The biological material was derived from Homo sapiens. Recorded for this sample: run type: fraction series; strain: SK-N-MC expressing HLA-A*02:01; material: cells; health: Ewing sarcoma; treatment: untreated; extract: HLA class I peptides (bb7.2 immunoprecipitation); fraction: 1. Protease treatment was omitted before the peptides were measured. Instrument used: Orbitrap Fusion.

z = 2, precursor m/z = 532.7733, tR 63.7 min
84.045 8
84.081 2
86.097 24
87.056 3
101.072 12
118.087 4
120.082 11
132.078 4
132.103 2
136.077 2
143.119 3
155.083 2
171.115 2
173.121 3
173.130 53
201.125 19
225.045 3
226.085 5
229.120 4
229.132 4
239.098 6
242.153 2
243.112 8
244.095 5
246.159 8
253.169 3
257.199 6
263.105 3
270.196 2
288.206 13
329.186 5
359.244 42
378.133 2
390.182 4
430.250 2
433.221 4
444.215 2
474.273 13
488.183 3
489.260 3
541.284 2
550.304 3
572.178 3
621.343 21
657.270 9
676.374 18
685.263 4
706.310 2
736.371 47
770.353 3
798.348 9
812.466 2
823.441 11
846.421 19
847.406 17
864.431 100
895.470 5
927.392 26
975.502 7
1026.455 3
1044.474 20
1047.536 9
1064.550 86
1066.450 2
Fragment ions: 246.159 y2 | 359.244 y3 | 474.273 y4 | 621.343 y5 | 736.371 y6 | 864.431 y7 | 489.260 y8^2+ | 201.125 b2 | 329.186 b3 | 444.215 b4 | 706.310 b6 | 975.502 b8 | 229.132 y2-NH3 | 846.421 y7-H2O | 847.406 y7-NH3 | 173.130 a2 | 1064.550 precursor | 229.120 int DI | 242.153 int LQ | 244.095 int QD | 263.105 int DF | 270.196 int IR | 378.133 int DFD | 84.045 Imm-Q-NH3 | 86.097 Imm-L/I | 101.072 Imm-Q | 120.082 Imm-F
Top hit: SLQDFDIRA (0.99)
Modified residues: none | Theoretical neutral mass: 1063.5298 Da | Precursor mass error: +2.1 ppm | Intensity explained: 71% | Bonds covered: 8 of 8 | Protein match: DNA polymerase epsilon catalytic subunit A (POLE, Q07864)